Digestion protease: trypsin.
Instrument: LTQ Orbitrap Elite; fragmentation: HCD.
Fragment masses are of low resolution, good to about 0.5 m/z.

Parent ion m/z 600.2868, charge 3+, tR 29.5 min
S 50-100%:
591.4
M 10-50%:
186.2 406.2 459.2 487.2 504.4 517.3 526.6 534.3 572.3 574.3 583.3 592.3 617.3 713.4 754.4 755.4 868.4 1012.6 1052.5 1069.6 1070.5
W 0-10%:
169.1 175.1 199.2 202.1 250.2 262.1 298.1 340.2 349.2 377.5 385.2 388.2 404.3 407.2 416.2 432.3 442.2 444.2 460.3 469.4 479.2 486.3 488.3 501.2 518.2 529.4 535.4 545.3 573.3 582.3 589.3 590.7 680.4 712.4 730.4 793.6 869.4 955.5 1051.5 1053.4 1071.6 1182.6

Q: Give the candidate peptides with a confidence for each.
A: ANGGGFIIGGSNYGQGSSR - 99%

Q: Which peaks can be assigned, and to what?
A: 262.1 y2 +SR, 349.2 y3 +S, 406.2 y4 +G, 534.3 y5 +Q, 591.4 y6 +G, 754.4 y7 +Y, 868.4 y8 +N, 955.5 y9 +S, 1012.6 y10 +G, 1069.6 y11 +G, 1182.6 y12 +I, 186.2 b2 +AN, 617.3 b7, 730.4 b8 +I, 388.2 y4-H2O, 517.3 y5-NH3, 574.3 y6-NH3, 469.4 y9-H2O^2, 1051.5 y11-H2O, 1052.5 y11-NH3, 169.1 b2-NH3, 340.2 b5-NH3, 486.3 b6-H2O, 487.2 b6-NH3, 712.4 b8-H2O, 589.3 a7, 583.3 y12-NH3^2 or y12-H2O^2, 407.2 y4 isotope, 488.3 b6-NH3 isotope, 592.3 y6 isotope, 755.4 y7 isotope, 869.4 y8 isotope, 1053.4 y11-NH3 isotope, 1070.5 y11 isotope